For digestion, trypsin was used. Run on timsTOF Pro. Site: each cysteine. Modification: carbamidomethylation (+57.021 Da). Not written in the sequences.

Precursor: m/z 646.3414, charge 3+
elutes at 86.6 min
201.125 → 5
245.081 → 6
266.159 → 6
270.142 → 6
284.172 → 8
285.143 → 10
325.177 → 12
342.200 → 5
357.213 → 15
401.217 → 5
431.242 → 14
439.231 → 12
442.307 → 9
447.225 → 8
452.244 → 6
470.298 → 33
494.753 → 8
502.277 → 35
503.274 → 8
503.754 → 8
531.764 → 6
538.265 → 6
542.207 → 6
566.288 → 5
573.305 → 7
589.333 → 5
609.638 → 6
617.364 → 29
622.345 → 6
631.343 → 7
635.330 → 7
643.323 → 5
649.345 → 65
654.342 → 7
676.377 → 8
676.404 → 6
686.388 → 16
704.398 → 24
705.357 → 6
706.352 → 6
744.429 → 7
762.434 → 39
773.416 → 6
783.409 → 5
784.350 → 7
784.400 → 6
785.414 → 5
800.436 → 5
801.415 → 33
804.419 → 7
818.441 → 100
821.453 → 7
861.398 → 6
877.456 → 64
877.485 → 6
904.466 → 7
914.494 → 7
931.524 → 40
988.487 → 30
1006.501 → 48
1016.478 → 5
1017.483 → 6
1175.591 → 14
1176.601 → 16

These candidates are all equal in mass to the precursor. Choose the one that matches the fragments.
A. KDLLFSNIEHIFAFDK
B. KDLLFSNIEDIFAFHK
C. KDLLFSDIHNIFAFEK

Option B. The b and y ions that match come to 10 for A, 17 for B and 4 for C.

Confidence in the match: 99%
Annotation: 266.159 -> y2-H2O | 284.172 -> y2 | 325.177 -> y5^2+ | 342.200 -> internal DLL | 357.213 -> b3 | 431.242 -> y3 | 439.231 -> y7^2+ | 447.225 -> internal DIFA | 470.298 -> b4 | 494.753 -> y8-H2O^2+ | 502.277 -> y4 | 503.754 -> y8^2+ | 617.364 -> b5 | 649.345 -> y5 | 676.404 -> a6 | 686.388 -> b6-H2O | 704.398 -> b6 | 762.434 -> y6 | 800.436 -> b7-H2O | 801.415 -> b7-NH3 | 818.441 -> b7 | 877.456 -> y7 | 914.494 -> b8-NH3 | 931.524 -> b8 | 988.487 -> y8-H2O | 1006.501 -> y8 | 1175.591 -> b10 | 1176.601 -> b10 iso1